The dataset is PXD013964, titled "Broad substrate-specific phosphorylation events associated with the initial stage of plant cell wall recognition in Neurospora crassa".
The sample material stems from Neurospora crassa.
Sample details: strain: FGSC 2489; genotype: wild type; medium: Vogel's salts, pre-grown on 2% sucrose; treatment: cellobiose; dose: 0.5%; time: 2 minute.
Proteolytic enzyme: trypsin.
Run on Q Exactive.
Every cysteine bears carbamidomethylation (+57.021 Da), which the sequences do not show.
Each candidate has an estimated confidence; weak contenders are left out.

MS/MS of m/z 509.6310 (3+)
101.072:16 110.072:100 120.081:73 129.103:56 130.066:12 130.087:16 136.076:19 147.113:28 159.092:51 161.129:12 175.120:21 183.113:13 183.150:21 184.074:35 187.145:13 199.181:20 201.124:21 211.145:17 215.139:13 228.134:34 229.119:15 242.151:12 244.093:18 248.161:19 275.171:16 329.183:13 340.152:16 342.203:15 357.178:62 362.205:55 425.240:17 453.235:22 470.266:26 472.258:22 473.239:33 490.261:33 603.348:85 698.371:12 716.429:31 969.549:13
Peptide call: LNELIDIIIQSGAK (prob. 99%)
Modified residues: none; Calculated monoisotopic mass: 1525.8716 Da; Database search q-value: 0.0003; Protein match: Oxidoreductase (NCU09931, F5H9K1); Protein's organism: Neurospora crassa
Labelled peaks: {"y6+": 603.348, "b3+": 357.178, "y1-H2O+": 129.103, "y4+": 362.205, "b2+": 228.134, "y5+": 490.261, "y5-NH3+": 473.239, "y7+": 716.429, "y1+": 147.113, "b4+": 470.266, "y5-H2O+": 472.258, "b4-NH3+": 453.235, "y2-NH3+": 201.124, "int. NE": 244.093, "b3-NH3+": 340.152, "y1-NH3+": 130.087, "immonium Q": 101.072, "y3+": 275.171, "int. LID": 342.203, "int. ID": 229.119, "a3+": 329.183, "b6+": 698.371, "int. IQ": 242.151}